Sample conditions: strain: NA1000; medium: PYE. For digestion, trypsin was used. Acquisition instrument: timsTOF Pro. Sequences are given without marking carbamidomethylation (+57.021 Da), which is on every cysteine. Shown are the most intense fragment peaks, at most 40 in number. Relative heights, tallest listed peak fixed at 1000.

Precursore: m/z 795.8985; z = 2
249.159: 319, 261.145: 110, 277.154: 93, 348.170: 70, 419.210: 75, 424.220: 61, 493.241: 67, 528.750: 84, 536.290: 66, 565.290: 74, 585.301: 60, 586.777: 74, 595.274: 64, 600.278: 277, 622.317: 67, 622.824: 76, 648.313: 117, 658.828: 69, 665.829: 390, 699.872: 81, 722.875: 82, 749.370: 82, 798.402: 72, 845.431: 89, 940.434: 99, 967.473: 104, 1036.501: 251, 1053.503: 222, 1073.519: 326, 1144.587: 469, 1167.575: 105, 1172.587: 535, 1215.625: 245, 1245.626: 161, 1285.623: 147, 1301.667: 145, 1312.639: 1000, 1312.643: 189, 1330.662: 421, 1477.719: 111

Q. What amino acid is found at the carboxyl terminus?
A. E = glutamate.

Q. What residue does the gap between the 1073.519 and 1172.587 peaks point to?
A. Gap: 99.068 | Match: valine (V) | Residue mass: 99.068

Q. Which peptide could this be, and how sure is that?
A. IYFLNGHGGNVASIE
Estimated confidence: 0.99

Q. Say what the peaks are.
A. 261.145: y2+ | 348.170: y3+ | 419.210: y4+ | 940.434: y10+ | 1167.575: y12+ | 1477.719: y14+ | 277.154: b2+ | 424.220: b3+ | 845.431: b7+ | 1073.519: b10+ | 1172.587: b11+ | 622.317: b12++ | 1330.662: b13+ | 665.829: b13++ | 1036.501: y11-H2O+ | 528.750: b10-NH3++ | 1312.643: b13-H2O+ | 249.159: a2+ | 1144.587: a11+ | 622.824: b12++ isotope

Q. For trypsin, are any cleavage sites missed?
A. No, none.

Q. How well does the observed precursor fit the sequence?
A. The theoretical m/z is 795.8992, which gives an error of -0.9 ppm.

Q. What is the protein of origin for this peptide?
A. Creatinine amidohydrolase family protein (CCNA_03693, A0A0H3CFN8), residues 106 to 120.